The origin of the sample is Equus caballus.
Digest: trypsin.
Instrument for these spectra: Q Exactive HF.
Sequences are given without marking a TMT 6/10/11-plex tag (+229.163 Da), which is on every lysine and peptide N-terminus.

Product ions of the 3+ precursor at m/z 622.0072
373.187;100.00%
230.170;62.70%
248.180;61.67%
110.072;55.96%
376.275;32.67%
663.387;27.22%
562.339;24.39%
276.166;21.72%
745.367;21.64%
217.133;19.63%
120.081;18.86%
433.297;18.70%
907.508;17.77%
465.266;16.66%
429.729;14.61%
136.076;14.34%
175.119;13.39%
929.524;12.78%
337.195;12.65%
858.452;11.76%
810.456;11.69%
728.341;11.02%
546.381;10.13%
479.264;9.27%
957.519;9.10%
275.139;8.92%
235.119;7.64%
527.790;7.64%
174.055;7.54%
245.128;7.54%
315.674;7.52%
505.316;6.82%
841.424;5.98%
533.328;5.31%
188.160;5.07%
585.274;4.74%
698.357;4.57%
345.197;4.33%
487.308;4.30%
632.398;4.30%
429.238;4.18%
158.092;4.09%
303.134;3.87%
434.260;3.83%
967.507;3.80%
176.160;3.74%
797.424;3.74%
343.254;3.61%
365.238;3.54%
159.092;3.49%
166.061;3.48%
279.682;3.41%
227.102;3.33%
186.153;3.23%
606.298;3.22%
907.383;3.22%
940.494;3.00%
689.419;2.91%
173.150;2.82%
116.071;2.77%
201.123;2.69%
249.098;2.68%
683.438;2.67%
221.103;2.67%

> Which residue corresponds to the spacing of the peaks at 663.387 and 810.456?
Gap 147.069: phenylalanine (F), residue mass 147.068.

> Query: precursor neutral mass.
The value is 1863.000 Da, the product of (m/z − 1.00728) and 3.

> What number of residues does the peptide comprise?
12 residues.

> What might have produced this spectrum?
ERDDLVPFTGEK (0.98)

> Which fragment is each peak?
y1 = 376.275 | y2 = 505.316 | y3 = 562.339 | y4 = 663.387 | y5 = 810.456 | y6 = 907.508 | b3(2+) = 315.674 | b4 = 745.367 | b4(2+) = 373.187 | b5 = 858.452 | b5(2+) = 429.729 | b6 = 957.519 | b6(2+) = 479.264 | b7(2+) = 527.790 | y2-18 = 487.308 | b4-17 = 728.341 | b5-17 = 841.424 | b6-17 = 940.494 | a6 = 929.524 | int(PF-28) = 217.133 | int(PF) = 245.128 | F immonium = 120.081 | intact tag = 230.170

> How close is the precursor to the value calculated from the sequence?
The calculated m/z equals 622.0121; accordingly, the error equals -7.8 ppm.

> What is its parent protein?
Tropomodulin 4 (TMOD4, F6ZCV2), residues 81 to 92.

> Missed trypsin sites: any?
Missed after R2; count 1.